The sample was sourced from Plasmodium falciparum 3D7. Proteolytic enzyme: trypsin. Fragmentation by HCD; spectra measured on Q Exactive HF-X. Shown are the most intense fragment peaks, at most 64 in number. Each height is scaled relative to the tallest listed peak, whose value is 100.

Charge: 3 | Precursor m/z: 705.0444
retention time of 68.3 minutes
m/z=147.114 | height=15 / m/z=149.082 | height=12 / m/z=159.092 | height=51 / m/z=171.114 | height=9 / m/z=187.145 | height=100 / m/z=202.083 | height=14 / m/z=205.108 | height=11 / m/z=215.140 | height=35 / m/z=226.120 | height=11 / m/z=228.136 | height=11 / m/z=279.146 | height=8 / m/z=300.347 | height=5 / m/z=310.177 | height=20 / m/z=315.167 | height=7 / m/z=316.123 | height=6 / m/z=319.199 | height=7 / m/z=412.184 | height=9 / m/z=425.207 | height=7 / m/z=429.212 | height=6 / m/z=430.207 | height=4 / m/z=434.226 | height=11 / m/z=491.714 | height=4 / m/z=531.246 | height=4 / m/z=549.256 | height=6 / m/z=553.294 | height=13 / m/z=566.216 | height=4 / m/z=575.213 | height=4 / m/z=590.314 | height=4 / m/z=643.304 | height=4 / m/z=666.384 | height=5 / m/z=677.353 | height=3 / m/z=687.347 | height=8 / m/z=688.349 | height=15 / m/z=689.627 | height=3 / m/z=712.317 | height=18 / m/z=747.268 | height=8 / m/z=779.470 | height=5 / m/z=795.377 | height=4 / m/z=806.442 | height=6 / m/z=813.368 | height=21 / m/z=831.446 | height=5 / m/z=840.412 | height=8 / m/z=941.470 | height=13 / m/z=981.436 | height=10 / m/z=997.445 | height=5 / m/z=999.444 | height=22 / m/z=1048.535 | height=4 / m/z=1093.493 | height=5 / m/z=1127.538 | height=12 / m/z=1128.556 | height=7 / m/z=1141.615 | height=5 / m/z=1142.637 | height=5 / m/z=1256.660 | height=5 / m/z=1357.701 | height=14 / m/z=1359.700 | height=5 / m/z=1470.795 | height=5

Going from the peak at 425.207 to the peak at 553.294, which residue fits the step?
Subtraction gives 128.087, which matches the residue mass of lysine (K) (128.095).

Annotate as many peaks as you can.
147.11 = y1, 310.18 = y2, 425.21 = y3, 553.29 = y4, 666.38 = y5, 779.47 = y6, 1141.62 = y9, 1256.66 = y10, 1357.70 = y11, 1470.80 = y12, 215.14 = b2, 941.47 = y16-NH3(2+), 187.15 = a2, 315.17 = internal INS, 316.12 = internal NSN, 429.21 = internal INSN

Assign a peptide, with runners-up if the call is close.
1. TIINSNITDTNFLIKDYK - almost certain

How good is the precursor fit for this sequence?
Expected m/z 705.0440; deviation +0.5 ppm.

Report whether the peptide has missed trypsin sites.
The sequence shows 1: after K15.

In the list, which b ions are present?
b2.

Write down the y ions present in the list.
y1, y2, y3, y4, y5, y6, y9, y10, y11 and y12.